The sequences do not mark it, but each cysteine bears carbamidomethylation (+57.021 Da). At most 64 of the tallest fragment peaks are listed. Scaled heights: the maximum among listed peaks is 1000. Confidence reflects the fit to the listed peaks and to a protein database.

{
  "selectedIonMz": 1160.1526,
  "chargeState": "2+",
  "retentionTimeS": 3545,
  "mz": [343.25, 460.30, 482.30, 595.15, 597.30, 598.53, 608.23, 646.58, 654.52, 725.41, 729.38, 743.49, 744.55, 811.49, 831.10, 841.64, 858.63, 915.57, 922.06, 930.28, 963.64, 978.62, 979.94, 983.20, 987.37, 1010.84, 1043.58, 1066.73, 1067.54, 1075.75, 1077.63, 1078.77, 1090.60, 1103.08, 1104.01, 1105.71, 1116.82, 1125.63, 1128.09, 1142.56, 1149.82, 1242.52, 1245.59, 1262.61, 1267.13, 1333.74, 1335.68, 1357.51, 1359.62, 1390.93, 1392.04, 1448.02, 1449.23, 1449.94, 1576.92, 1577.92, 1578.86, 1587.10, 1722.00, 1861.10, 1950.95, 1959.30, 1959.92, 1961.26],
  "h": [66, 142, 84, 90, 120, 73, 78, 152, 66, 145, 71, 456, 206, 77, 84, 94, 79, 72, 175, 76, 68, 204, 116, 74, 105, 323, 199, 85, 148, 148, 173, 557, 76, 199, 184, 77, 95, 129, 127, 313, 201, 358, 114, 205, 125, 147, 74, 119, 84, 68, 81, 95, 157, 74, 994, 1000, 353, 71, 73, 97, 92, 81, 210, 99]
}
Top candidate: AVEAPLRQIVANAGGEPSVVVDK
Confidence: confident, 99%
Mods: none
Theoretical neutral mass: 2318.2594 Da
Precursor error: +13.5 ppm
Explained intensity: 43%
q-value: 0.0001
Precursor neutral mass: 2318.291 Da
Annotated peaks: y4 at 460.30, y6 at 646.58, y7-H2O at 725.41, y7 at 743.49, y7 iso1 at 744.55, b9 at 978.62, y20 2+ at 1010.84, b10 at 1077.63, y13 at 1242.52, b12 at 1262.61, b13 at 1333.74, b14 at 1390.93, b16 at 1576.92, b16 iso1 at 1577.92, y17-NH3 at 1722.00

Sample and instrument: Conditions of this sample: organism: Azotobacter chroococcum; strain: NCIMB 8003; material: cells. For digestion, trypsin was used. The measurements used Orbitrap Fusion as the mass spectrometer and CID for fragmentation. MS2 resolution: low (0.5 m/z tolerance).